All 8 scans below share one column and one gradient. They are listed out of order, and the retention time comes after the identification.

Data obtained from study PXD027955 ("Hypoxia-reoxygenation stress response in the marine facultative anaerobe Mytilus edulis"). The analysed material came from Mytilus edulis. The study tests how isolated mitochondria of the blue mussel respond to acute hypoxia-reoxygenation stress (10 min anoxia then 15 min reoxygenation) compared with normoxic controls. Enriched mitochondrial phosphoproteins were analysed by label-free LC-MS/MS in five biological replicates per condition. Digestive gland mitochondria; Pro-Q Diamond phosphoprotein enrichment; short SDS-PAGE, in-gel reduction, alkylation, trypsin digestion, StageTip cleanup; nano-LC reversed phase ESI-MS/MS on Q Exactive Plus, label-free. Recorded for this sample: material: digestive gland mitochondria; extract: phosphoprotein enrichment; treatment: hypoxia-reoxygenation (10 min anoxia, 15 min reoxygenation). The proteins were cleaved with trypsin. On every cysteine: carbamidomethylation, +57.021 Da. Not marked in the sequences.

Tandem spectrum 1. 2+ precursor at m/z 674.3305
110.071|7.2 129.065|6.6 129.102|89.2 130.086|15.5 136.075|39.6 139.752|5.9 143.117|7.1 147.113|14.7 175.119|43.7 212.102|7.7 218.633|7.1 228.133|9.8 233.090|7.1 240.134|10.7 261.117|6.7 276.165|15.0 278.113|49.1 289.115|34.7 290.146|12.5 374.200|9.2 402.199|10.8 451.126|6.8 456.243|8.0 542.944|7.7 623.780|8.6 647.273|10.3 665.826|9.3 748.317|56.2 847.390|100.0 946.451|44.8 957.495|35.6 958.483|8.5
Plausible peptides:
- SSNLVVTGGQDDR | near certain
Ion assignments: y1 (175.12), y2 (290.15), y6 (647.27), y7 (748.32), y8 (847.39), y9 (946.45), b3 (289.12), b4 (402.20), a3 (261.12), a4 (374.20), int(NL) (228.13)
Recorded at 42.5 min

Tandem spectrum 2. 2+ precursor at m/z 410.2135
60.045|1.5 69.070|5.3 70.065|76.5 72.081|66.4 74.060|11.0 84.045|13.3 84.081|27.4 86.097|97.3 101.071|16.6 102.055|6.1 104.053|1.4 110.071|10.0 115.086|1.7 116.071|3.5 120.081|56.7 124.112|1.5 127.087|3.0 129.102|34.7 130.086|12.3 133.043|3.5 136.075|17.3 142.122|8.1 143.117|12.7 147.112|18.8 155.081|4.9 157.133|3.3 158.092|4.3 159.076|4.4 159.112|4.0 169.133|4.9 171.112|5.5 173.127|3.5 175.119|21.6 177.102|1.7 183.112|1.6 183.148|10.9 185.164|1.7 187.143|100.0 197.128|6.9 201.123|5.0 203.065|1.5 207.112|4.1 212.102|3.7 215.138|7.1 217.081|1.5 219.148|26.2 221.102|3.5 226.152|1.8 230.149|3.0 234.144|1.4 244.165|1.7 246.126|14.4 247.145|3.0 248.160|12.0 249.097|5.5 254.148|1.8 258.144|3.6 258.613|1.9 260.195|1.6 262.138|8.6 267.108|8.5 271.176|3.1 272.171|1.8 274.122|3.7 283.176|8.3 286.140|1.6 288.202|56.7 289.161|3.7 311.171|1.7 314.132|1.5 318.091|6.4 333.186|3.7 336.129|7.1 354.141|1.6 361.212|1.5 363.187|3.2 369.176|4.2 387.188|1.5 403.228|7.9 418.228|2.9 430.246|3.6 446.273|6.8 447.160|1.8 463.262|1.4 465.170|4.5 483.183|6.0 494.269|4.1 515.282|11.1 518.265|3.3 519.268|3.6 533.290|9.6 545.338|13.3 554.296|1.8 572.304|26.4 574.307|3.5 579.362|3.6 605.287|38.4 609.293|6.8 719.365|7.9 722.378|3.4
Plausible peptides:
- TISDDIR | very likely
Ion assignments: y1 (175.12), y2 (288.20), y3 (403.23), y5 (605.29), b2 (215.14), y1-NH3 (158.09), y2-NH3 (271.18), b2-H2O (197.13), a1 (74.06), a2 (187.14), int(SDD) (318.09), Imm-S (60.05), Imm-L/I (86.10)
Recorded at 39.5 min

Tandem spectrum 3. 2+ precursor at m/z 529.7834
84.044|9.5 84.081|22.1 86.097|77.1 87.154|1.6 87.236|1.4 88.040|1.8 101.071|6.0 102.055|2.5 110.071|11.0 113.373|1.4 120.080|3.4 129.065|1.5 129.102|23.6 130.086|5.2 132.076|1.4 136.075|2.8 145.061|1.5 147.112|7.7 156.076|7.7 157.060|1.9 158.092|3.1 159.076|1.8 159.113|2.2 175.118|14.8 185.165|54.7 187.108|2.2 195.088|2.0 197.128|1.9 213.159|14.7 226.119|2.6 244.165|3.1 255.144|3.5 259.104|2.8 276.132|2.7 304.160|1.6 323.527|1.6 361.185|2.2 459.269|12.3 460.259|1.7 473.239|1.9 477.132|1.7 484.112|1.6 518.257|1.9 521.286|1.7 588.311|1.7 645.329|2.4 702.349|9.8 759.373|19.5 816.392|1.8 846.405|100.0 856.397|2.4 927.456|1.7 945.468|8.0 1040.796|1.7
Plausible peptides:
- IVSGGGEGQVR | near certain
Ion assignments: y1 (175.12), y4 (459.27), y5 (588.31), y6 (645.33), y7 (702.35), y8 (759.37), y9 (846.41), y10 (945.47), y10(2+) (473.24), b2 (213.16), y1-NH3 (158.09), y10-H2O (927.46), a2 (185.17), int(SG) (145.06), int(VS-CO) (159.11), int(VS) (187.11), int(SGGG) (259.10), Imm-E-H2O (84.04), Imm-L/I (86.10), Imm-Q (101.07), Imm-E (102.06)
Recorded at 18.9 min

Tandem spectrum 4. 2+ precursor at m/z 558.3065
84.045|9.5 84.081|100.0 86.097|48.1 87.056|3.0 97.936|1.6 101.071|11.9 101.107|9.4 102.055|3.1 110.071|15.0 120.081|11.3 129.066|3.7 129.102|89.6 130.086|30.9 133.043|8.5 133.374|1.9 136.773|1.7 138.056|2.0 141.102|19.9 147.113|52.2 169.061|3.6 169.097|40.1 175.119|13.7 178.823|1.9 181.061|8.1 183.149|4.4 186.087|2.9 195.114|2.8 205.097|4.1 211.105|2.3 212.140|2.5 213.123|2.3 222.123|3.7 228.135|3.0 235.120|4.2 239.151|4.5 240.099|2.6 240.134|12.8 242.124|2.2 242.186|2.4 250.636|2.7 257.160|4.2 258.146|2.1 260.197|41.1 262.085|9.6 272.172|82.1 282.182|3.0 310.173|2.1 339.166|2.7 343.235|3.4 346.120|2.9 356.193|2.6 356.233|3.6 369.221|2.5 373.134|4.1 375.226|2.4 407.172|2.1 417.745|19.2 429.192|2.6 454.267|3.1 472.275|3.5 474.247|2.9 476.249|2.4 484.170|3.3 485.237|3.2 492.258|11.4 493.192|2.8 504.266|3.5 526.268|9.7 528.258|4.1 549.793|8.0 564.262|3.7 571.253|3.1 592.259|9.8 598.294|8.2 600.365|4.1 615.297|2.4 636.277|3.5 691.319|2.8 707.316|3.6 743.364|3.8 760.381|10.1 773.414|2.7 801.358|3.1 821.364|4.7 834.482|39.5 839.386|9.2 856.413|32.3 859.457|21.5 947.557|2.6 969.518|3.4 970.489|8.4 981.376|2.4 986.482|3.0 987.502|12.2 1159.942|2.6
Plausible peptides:
- KQVQQEDIK | near certain
Ion assignments: y1 (147.11), y2 (260.20), y3 (375.23), y4 (504.27), y6 (760.38), y7 (859.46), y8 (987.50), b2 (257.16), b3 (356.23), b7 (856.41), b8 (969.52), y1-H2O (129.10), y1-NH3 (130.09), y2-H2O (242.19), y5-NH3 (615.30), y6-NH3 (743.36), y8-NH3 (970.49), b2-H2O (239.15), b2-NH3 (240.13), b7-NH3 (839.39), b8-H2O(2+) (476.25), a1 (101.11), prec-NH3(2+) (549.79), int(QVQ) (356.19), int(QED) (373.13), int(VQQE) (485.24), Imm-E-H2O (84.05), Imm-K-NH3 (84.08), Imm-L/I (86.10), Imm-Q (101.07), Imm-E (102.06)
Recorded at 12.0 min

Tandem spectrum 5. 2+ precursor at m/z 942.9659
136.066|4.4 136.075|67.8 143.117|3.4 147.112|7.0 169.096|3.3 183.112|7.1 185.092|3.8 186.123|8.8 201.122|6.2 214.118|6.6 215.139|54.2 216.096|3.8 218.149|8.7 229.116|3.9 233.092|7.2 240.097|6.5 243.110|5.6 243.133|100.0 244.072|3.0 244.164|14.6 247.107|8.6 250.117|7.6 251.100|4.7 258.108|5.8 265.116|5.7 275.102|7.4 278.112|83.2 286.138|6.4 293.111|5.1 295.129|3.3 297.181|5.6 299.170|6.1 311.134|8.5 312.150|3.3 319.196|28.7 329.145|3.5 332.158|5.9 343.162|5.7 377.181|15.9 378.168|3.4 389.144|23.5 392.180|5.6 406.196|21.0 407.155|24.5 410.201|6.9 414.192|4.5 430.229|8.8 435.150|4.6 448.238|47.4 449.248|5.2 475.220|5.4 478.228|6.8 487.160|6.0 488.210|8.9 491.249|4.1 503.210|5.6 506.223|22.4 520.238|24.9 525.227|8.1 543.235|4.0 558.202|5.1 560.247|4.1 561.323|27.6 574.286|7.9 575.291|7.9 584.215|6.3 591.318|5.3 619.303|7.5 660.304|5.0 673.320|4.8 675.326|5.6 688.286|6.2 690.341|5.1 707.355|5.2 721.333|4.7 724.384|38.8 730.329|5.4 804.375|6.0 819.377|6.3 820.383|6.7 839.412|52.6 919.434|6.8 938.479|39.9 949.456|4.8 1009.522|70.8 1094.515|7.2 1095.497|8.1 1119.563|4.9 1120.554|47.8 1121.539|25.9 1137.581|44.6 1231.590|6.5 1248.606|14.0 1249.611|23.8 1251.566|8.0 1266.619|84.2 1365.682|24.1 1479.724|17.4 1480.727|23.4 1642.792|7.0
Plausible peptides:
- IEYNVEQAVDYIETAK | near certain
Ion assignments: y1 (147.11), y2 (218.15), y3 (319.20), y4 (448.24), y5 (561.32), y6 (724.38), y7 (839.41), y8 (938.48), y9 (1009.52), y10 (1137.58), y11 (1266.62), y12 (1365.68), y13 (1479.72), y14 (1642.79), b2 (243.13), b3 (406.20), b4 (520.24), b5 (619.30), y2-NH3 (201.12), y4-H2O (430.23), y6-NH3 (707.36), y10-H2O (1119.56), y10-NH3 (1120.55), y11-H2O (1248.61), b4-NH3 (503.21), a2 (215.14), int(NV-CO) (186.12), int(NV) (214.12), int(VE) (229.12), int(EQ-H2O) (240.10), int(YN-CO) (250.12), int(EQ) (258.11), int(EY-CO) (265.12), int(EY-H2O) (275.10), int(YN) (278.11), int(AVD) (286.14), int(EY) (293.11), int(QAV) (299.17), int(EQA-H2O) (311.13), int(EQA) (329.15), int(NVE) (343.16), int(YNV) (377.18), int(EYN-H2O) (389.14), int(DYI) (392.18), int(EYN) (407.16), int(VDYI) (491.25), int(EYNV) (506.22), Imm-Y (136.08), y13 M+1 (1480.73)
Recorded at 123.5 min

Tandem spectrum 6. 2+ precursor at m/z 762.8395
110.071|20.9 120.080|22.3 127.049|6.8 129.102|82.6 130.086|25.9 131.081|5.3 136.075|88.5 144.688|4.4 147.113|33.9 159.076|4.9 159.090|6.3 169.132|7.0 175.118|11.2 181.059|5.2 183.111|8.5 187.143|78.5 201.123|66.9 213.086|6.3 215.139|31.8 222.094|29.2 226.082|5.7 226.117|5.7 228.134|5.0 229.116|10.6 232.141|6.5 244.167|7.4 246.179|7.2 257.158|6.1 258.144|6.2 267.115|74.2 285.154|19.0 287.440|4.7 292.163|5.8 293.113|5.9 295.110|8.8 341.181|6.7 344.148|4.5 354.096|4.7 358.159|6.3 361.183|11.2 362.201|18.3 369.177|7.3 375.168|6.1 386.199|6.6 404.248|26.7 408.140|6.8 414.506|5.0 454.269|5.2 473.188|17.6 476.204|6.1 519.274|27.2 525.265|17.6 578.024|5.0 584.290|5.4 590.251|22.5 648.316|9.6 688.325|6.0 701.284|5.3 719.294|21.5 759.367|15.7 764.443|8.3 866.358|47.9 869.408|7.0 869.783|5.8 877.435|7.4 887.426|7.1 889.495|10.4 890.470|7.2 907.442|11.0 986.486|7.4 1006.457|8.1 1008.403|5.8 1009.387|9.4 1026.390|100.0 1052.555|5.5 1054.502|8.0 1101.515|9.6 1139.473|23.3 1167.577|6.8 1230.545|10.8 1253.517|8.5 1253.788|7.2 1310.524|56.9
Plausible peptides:
- TLGNICFENDEGR | near certain
Ion assignments: y1 (175.12), y2 (232.14), y3 (361.18), y4 (476.20), y5 (590.25), y6 (719.29), y7 (866.36), y8 (1026.39), y9 (1139.47), y10 (1253.52), y11 (1310.52), b2 (215.14), b4 (386.20), y6-H2O (701.28), b4-NH3 (369.18), a2 (187.14), a3 (244.17), int(LGN) (285.15), Imm-F (120.08)
Recorded at 78.4 min

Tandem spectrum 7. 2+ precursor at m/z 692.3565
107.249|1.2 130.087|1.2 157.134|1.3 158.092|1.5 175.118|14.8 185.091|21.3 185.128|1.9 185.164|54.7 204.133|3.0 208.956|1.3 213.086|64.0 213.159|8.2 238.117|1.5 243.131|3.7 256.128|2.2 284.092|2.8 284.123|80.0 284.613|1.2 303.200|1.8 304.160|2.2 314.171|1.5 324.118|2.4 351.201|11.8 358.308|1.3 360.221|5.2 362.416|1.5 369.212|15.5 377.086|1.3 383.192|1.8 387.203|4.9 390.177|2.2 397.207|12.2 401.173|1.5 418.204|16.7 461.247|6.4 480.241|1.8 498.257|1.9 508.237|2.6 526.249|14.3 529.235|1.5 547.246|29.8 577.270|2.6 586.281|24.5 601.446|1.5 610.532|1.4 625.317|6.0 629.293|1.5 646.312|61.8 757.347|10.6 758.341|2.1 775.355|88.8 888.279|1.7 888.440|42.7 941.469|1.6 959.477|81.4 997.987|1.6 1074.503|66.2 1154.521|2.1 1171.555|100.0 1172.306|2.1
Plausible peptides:
- VIPDALEVENER | near certain
Ion assignments: y1 (175.12), y2 (304.16), y3 (418.20), y4 (547.25), y5 (646.31), y6 (775.36), y7 (888.44), y8 (959.48), y8(2+) (480.24), y9 (1074.50), y10 (1171.56), y10(2+) (586.28), b2 (213.16), y1-NH3 (158.09), y3-NH3 (401.17), y4-H2O (529.24), y5-NH3 (629.29), y6-H2O (757.35), y8-H2O (941.47), y10-NH3 (1154.52), y10-H2O(2+) (577.27), a2 (185.16), int(AL-CO) (157.13), int(PD-CO) (185.09), int(AL) (185.13), int(PD) (213.09), int(LE) (243.13), int(PDA) (284.12), int(ALE) (314.17), int(IPDA) (397.21), int(PDALE) (526.25), int(PDALEV) (625.32)
Recorded at 78.0 min

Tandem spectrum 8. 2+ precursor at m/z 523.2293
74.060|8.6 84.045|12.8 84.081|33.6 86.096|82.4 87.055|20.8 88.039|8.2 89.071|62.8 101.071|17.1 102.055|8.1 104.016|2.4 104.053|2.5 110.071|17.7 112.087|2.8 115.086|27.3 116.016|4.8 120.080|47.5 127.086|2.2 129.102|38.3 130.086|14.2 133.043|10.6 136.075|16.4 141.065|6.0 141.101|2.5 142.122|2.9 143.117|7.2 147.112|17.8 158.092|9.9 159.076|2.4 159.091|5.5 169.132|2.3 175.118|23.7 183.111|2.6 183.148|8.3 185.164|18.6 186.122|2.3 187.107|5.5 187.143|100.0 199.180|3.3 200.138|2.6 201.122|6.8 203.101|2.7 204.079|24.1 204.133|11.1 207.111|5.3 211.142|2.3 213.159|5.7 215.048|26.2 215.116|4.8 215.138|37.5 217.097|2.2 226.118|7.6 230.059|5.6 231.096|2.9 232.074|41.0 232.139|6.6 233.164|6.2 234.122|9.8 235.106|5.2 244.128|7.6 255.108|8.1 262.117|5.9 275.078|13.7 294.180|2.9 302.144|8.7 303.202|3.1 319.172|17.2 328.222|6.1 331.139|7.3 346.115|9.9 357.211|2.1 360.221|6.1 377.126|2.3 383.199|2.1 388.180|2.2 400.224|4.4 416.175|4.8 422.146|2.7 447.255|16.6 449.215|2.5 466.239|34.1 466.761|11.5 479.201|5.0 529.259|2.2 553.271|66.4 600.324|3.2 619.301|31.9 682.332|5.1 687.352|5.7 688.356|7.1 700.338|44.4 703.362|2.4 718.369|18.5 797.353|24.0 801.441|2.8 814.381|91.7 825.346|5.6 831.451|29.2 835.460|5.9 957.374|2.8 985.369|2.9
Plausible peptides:
- ACNFSFSGR | near certain
Ion assignments: y1 (175.12), y2 (232.14), y3 (319.17), y4 (466.24), y5 (553.27), y6 (700.34), y7 (814.38), b2 (232.07), b3 (346.12), y1-NH3 (158.09), y2-NH3 (215.12), y3-NH3 (302.14), y4-NH3 (449.22), y6-H2O (682.33), y7-NH3 (797.35), y8-NH3(2+) (479.20), a2 (204.08), int(CNF) (422.15), Imm-N (87.06), Imm-R-NH3 (112.09), Imm-F (120.08), Imm-C(cam) (133.04)
Recorded at 56.8 min